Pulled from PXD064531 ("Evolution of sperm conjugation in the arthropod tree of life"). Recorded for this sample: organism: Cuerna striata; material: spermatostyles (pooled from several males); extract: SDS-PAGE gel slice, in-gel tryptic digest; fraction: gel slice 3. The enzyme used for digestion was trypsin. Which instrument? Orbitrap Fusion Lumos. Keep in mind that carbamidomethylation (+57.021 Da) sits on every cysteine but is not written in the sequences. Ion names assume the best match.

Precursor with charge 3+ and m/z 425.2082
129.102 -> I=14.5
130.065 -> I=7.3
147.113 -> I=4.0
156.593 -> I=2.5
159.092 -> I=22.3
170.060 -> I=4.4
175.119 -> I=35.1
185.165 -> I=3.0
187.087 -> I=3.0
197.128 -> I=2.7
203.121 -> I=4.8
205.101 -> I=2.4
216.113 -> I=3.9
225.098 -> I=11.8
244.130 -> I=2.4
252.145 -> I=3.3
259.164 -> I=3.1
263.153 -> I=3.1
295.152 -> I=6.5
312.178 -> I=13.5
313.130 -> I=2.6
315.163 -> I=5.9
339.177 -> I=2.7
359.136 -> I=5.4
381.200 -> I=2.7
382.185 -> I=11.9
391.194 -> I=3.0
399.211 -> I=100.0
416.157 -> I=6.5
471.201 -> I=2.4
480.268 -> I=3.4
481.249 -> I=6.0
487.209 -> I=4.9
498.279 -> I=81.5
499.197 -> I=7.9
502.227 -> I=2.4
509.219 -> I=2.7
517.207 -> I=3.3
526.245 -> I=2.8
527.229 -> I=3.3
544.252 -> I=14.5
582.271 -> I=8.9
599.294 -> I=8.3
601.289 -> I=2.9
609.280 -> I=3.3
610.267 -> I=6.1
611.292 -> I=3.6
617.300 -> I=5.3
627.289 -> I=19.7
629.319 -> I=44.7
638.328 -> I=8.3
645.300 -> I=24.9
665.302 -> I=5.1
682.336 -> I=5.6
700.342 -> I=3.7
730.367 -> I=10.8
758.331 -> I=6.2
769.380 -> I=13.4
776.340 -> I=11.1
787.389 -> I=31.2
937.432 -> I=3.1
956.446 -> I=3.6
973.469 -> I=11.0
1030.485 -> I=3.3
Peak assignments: 175.119 is y1; 312.178 is y2; 156.593 is y2^2; 399.211 is y3; 498.279 is y4; 629.319 is y5; 315.163 is y5^2; 730.367 is y6; 787.389 is y7; 973.469 is y8; 1030.485 is y9; 244.130 is b2; 544.252 is b5; 645.300 is b6; 776.340 is b7; 295.152 is y2-17; 381.200 is y3-18; 382.185 is y3-17; 480.268 is y4-18; 481.249 is y4-17; 769.380 is y7-18; 956.446 is y8-17; 526.245 is b5-18; 527.229 is b5-17; 627.289 is b6-18; 758.331 is b7-18; 225.098 is internal SH; 359.136 is internal N[Deamidated]GW; 416.157 is internal N[Deamidated]GWG; 159.092 is W immonium
Potential peptides:
  KN[Deamidated]GWGTMVSHR (confident)
Mods: deamidation on N2
Chemical formula: C54H84N18O16S
Theoretical neutral mass: 1272.6033 Da
Error: -0.4 ppm
Residues whose order the peaks leave open: K1-N2